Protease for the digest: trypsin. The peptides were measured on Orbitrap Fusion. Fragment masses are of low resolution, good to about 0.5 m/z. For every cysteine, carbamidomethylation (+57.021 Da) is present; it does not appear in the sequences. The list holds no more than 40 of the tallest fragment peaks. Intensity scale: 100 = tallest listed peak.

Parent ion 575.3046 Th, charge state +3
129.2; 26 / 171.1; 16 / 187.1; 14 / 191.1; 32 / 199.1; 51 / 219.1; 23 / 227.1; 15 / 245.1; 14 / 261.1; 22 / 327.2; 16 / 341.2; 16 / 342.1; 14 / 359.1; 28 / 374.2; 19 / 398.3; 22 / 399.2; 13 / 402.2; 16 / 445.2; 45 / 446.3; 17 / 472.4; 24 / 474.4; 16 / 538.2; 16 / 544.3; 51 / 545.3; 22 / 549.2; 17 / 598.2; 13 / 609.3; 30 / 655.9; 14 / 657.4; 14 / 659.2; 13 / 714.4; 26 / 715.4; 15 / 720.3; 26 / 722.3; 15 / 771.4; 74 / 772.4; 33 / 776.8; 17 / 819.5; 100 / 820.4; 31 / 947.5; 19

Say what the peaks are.
y2 261.1
y3 374.2
y4 445.2
y5 544.3
y6 657.4
y7 714.4
y8 771.4
b2 219.1
b6 549.2
y1-H2O 129.2
a2 191.1
y4 13C 446.3
y5 13C 545.3
y7 13C 715.4
y8 13C 772.4

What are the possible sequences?
AFAGDSVSAFGGIVALNK - almost certain

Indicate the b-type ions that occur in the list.
b2 and b6.

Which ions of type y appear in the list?
y2, y3, y4, y5, y6, y7 and y8.